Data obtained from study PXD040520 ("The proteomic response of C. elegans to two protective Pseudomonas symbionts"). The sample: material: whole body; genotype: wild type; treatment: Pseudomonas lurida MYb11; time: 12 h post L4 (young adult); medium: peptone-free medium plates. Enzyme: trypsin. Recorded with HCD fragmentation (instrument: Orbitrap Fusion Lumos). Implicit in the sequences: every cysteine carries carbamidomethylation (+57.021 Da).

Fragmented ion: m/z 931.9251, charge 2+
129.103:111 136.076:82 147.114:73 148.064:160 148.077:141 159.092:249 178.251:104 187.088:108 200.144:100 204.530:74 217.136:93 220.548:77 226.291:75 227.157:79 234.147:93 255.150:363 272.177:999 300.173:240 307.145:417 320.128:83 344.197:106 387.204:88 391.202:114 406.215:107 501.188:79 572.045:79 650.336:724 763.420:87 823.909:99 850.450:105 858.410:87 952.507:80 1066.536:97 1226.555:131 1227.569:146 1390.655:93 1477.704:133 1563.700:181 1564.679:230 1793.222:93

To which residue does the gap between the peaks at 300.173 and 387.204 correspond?
Peak-to-peak difference 87.031; matches serine (S), residue mass 87.032.

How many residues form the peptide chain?
It contains 15 residues.

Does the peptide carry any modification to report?
None.

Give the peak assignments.
y1 +K (147.114), y2 +C (307.145), y3 +V (406.215), y5 +PF (650.336), y6 +L (763.420), y7 +S (850.450), y9 +DT (1066.536), y10 +C (1226.555), y13 +SSY (1563.700), b2 +WI (300.173), b3 +S (387.204), y1-H2O (129.103), a2 (272.177), internal PFV (344.197), imm Y (136.076), imm W (159.092)

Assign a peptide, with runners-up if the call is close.
1) WISSYCDTSLPFVCK - secure, 99%

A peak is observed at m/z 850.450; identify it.
For m/z 850.450, the assignment is y7: the last 7 residues (SLPFVCK), charge 1+.

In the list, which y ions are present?
y1, y2, y3, y5, y6, y7, y9, y10 and y13.